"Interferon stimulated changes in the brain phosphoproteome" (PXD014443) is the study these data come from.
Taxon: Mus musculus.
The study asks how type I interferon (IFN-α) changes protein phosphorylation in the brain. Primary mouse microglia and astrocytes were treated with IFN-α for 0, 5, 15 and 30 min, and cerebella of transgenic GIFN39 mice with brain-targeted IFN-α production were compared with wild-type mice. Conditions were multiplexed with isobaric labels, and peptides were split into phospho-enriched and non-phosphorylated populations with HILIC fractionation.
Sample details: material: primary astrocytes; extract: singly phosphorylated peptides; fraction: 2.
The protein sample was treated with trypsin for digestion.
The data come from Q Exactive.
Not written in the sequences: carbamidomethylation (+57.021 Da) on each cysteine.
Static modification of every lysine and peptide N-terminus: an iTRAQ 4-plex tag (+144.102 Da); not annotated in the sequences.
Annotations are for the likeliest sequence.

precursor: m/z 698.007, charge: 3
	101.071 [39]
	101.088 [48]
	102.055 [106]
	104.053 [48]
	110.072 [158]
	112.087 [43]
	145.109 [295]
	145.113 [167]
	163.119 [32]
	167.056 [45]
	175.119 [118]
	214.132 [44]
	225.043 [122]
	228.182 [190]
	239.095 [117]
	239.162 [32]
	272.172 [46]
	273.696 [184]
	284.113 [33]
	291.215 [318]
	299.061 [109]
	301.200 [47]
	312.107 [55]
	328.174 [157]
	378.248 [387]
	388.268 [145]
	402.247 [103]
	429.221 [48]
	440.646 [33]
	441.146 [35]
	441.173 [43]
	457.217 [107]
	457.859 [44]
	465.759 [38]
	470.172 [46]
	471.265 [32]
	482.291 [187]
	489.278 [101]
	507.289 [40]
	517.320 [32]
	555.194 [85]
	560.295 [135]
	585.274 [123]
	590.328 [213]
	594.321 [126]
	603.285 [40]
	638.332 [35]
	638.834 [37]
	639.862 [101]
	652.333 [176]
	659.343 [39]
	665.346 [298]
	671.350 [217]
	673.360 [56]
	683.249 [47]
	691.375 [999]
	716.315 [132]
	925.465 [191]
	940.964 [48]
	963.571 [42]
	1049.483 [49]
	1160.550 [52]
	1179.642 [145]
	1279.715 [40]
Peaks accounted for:
mz,ion
101.071,immonium Q
102.055,immonium E
104.053,immonium M
145.109,tag ion
284.113,a(1)
291.215,y(1)
312.107,b(1)
328.174,b(2)-H3PO4
378.248,y(2)
402.247,internal EK
457.217,b(3)-H3PO4
482.291,y(6)++
489.278,y(3)-H2O
507.289,y(3)
555.194,b(3)
585.274,b(4)-H3PO4
590.328,y(8)++
594.321,y(4)
639.862,y(9)++
652.333,b(9)-H3PO4++
665.346,prec-H3PO4+++
673.360,y(5)-H2O
683.249,b(4)
691.375,y(5)
716.315,b(5)-H3PO4
963.571,y(6)
1179.642,y(8)
Sequence: S[Phospho]NEQMVSEKPSESK - high
Bond coverage: 11 of 13 | Protein's organism: Mus musculus | Measured neutral mass: 2090.999 Da | Residues the ladder does not order: N2-E3, S7-E8